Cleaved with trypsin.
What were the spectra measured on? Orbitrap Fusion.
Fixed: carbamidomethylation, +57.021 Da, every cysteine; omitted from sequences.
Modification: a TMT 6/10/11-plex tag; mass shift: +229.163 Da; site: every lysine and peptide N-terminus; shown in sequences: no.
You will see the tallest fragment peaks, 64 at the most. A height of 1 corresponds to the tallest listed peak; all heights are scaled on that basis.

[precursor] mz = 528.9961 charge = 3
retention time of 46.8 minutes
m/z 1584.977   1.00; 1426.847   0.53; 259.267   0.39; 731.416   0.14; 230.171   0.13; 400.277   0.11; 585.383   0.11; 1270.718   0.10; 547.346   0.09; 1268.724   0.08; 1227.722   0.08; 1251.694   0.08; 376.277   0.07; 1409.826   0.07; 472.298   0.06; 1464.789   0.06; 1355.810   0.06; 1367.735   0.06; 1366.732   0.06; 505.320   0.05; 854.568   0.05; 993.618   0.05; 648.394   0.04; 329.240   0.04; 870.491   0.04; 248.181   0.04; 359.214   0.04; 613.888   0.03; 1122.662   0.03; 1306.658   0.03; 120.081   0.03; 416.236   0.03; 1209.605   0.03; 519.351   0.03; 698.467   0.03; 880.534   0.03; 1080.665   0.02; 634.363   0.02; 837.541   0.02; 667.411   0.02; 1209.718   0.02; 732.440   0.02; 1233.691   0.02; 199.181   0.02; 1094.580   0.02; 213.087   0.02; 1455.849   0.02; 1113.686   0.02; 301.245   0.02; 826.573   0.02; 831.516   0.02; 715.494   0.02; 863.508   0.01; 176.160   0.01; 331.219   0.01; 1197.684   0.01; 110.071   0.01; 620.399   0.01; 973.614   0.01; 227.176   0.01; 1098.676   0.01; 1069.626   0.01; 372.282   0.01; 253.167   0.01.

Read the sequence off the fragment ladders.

The neutral mass of the precursor (m/z 528.9961, 3+) is 1583.966 Da.

Beginning at water plus a proton (19.018), read the y ions from the C-terminus:
y1 376.277: +357.259 = K(+229.16)
y2 505.320: +129.043 = E
y3 634.363: +129.043 = E
y4 731.416: +97.053 = P
y(n) 1113.686: +382.270 = an unassigned stretch
Delta mass, final y ion to intact peptide (MH+): 471.29 = a gap consistent with E + L/I, after taking off the terminal +229.16

Reading from the N-terminal end, the b series starts at a proton (1.007):
b1 359.214: +358.207 = E with the terminal +229.16
b2 472.298: +113.084 = L/I
b3 585.383: +113.085 = L/I
b4 698.467: +113.084 = L/I
b5 854.568: +156.101 = R
b7 1080.665: +226.097 = a gap consistent with E + P
b8 1209.718: +129.053 = E
From: last b ion; to: whole peptide (MH+ - H2O); difference: 357.25 = K(+229.16)

Peptide match ELIIRPEEK; calc. mass 1583.965 Da. Note that the steps do not separate L from I.

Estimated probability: 99%
Explained peaks: cleaved tag (230.171), y2++ (253.167), a1 (331.219), b1 (359.214), y1 (376.277), b2 (472.298), y2 (505.320), b3 (585.383), y8++ (613.888), y3 (634.363), b4 (698.467), y4 (731.416), a5 (826.573), b5-NH3 (837.541), b5 (854.568), y5-NH3 (870.491), b7 (1080.665), y7 (1113.686), b8 (1209.718), p (1584.977)